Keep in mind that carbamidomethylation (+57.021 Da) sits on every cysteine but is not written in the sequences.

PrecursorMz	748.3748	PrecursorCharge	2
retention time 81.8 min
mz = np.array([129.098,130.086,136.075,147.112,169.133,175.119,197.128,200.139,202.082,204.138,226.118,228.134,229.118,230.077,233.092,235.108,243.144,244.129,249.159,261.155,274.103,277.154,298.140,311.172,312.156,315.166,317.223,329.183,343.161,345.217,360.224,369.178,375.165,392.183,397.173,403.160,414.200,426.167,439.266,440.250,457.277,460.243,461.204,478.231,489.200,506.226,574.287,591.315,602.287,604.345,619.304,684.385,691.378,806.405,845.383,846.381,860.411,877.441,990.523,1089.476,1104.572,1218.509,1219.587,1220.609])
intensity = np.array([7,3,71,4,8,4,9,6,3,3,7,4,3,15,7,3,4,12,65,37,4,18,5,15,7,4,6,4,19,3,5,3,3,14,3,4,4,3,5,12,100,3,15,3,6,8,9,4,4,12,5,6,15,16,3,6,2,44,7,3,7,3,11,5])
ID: YLDNIADSFPVNK
Assignment confidence: 0.99
Mods: none; Elemental formula: C68H102N16O22; Calculated monoisotopic mass: 1494.7355 Da; Mass error: -0.3 ppm; Explained intensity: 82%; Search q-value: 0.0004
Ion assignments:
m/z 130.09: y(1)-NH3
m/z 136.08: imm(Y)
m/z 147.11: y(1)
m/z 169.13: PV-CO internal
m/z 197.13: PV internal
m/z 200.14: NI-CO internal
m/z 202.08: DN-CO internal
m/z 228.13: NI internal
m/z 229.12: LD internal
m/z 230.08: DN internal
m/z 235.11: SF internal
m/z 243.14: y(2)-H2O
m/z 244.13: y(2)-NH3
m/z 249.16: a(2)
m/z 261.16: y(2)
m/z 274.10: ADS internal
m/z 277.15: b(2)
m/z 311.17: PVN internal
m/z 343.16: LDN internal
m/z 360.22: y(3)
m/z 392.18: b(3)
m/z 414.20: DNIA internal
m/z 439.27: y(4)-H2O
m/z 440.25: y(4)-NH3
m/z 457.28: y(4)
m/z 478.23: a(4)
m/z 489.20: b(4)-NH3
m/z 506.23: b(4)
m/z 591.32: a(5)
m/z 602.29: b(5)-NH3
m/z 604.35: y(5)
m/z 619.30: b(5)
m/z 691.38: y(6)
m/z 806.41: y(7)
m/z 860.41: y(8)-NH3
m/z 877.44: y(8)
m/z 990.52: y(9)
m/z 1104.57: y(10)
m/z 1219.59: y(11)

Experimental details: The sample: organism: Cuerna striata; material: spermatostyles (pooled from several males); extract: SDS-PAGE gel slice, in-gel tryptic digest; fraction: gel slice 3. Proteolysis: trypsin. Run on Orbitrap Fusion Lumos.